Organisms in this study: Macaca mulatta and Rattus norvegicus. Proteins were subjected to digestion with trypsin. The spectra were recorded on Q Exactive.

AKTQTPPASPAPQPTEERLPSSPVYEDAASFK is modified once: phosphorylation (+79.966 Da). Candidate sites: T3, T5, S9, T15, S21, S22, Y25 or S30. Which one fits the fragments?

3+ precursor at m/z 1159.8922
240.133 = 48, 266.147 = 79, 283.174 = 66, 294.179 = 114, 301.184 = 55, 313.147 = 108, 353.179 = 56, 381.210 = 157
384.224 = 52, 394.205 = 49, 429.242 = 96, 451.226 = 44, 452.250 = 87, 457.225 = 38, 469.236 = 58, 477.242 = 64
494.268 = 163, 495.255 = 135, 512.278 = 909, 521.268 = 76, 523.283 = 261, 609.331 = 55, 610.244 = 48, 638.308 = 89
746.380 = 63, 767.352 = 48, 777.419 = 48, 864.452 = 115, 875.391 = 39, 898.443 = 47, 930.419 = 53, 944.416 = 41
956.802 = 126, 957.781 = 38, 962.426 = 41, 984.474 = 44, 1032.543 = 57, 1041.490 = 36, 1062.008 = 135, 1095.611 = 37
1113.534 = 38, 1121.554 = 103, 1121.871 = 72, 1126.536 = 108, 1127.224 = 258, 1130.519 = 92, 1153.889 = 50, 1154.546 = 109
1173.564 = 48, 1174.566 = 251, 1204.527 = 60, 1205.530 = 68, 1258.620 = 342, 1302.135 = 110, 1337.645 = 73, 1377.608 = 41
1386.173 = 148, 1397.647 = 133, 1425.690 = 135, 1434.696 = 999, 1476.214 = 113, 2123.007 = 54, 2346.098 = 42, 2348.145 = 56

Localized to T5: AKTQT[Phospho]PPASPAPQPTEERLPSSPVYEDAASFK. What is seen for b3 at 301.184 and b4 at 429.242 fits T5 and does not fit T3. b8 at 875.391, y24 2+ at 1302.135 and y26 2+ at 1386.173 can be explained by T5 but not by S9. Agreement with y21 2+ at 1174.566, y26 2+ at 1386.173 and y27 2+ at 1434.696 is found for T5 but not for T15.

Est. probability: 99%
Matched peaks: y2 at 294.179, y3 at 381.210, y4 at 452.250, y5 at 523.283, y6 at 638.308, y7 at 767.352, y8 at 930.419, y10 at 1126.536, y13 at 1397.647, y16 2+ at 898.443, y19 at 2123.007, y19 2+ at 1062.008, y21 at 2348.145, y21 2+ at 1174.566, y23 2+ at 1258.620, y24 2+ at 1302.135, y25 2+ at 1337.645, y26 2+ at 1386.173, y27 2+ at 1434.696, b3 at 301.184, b4 at 429.242, b8 at 875.391, b9 at 962.426, b11 at 1130.519, b18 2+ at 984.474, y27-H2O 2+ at 1425.690, y28-H3PO4 2+ at 1476.214, b3-H2O at 283.174, b5-H3PO4 at 512.278, b6-H3PO4 at 609.331, b8-H3PO4 at 777.419, b9-H3PO4 at 864.452, b9-H2O at 944.416, b11-H3PO4 at 1032.543, p-H3PO4 3+ at 1127.224, p-H2O 3+ at 1153.889, internal PPA at 266.147, internal PPAS at 353.179, internal PAPQ at 394.205, internal PPASPA at 521.268